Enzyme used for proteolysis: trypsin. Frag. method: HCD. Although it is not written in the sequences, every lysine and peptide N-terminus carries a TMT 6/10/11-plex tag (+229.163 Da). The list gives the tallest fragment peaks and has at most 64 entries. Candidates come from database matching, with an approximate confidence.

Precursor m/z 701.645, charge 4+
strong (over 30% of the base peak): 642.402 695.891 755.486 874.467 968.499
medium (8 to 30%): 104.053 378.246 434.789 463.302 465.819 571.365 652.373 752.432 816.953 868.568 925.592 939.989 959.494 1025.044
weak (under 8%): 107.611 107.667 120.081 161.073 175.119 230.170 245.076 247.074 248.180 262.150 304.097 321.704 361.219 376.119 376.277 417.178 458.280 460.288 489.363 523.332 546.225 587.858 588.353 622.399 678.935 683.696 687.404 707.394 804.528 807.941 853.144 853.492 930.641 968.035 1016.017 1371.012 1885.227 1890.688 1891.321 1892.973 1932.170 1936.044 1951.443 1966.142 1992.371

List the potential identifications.
DIIAILGMDELSEEDKLVVSR
Match probability: 0.90
Other possibilities: none found

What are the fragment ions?
175.12 -> y1 +R, 262.15 -> y2 +S, 361.22 -> y3 +V, 460.29 -> y4 +V, 465.82 -> y6^2 +KL, 523.33 -> y7^2 +D, 587.86 -> y8^2 +E, 652.37 -> y9^2 +E, 695.89 -> y10^2 +S, 752.43 -> y11^2 +L, 816.95 -> y12^2 +E, 874.47 -> y13^2 +D, 939.99 -> y14^2 +M, 968.50 -> y15^2 +G, 1025.04 -> y16^2 +L, 683.70 -> y16^3, 458.28 -> b2 +DI, 571.37 -> b3 +I, 642.40 -> b4 +A, 755.49 -> b5 +I, 868.57 -> b6 +L, 925.59 -> b7 +G, 807.94 -> y12-18^2, 959.49 -> y15-18^2, 245.08 -> DE internal, 247.07 -> MD internal, 304.10 -> GMD internal, 376.12 -> MDE internal, 417.18 -> LGMD internal, 104.05 -> imm(M), 230.17 -> cleaved tag

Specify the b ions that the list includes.
b2, b3, b4, b5, b6 and b7.

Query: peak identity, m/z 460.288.
m/z 460.288 is due to y4, that is, the last 4 residues (VVSR), charge 1+.